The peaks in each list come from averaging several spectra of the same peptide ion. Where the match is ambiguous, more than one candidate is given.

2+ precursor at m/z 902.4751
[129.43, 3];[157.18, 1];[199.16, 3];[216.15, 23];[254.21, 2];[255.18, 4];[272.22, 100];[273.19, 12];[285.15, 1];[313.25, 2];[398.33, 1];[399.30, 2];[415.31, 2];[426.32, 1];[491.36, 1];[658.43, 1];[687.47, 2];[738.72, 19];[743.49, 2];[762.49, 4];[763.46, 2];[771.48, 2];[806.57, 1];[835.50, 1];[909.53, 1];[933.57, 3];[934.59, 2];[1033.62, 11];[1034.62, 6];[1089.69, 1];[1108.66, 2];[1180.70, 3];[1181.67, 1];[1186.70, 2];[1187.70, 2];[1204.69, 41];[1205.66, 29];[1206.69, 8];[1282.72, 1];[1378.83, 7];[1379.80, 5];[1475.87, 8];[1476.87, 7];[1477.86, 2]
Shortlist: {"TNIPPTFPFFVGVDPR": "90%"}
Elemental formula: C87H126N20O22
Calculated monoisotopic mass: 1802.9356 Da
Share of listed intensity explained: 60%
Bond coverage: 6 of 15
Fragment annotation:
157.18,y1-H2O
199.16,b2-NH3
216.15,b2
254.21,y2-H2O
255.18,y2-NH3
272.22,y2
426.32,b4
738.72,y13++
1033.62,y9
1034.62,y9 13C
1180.70,y10
1181.67,y10 13C
1378.83,y12
1379.80,y12 13C
1475.87,y13
1476.87,y13 13C

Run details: The material is from Zea mays. Method used for fragmentation: HCD. Fragment masses are of low resolution, good to about 0.5 m/z.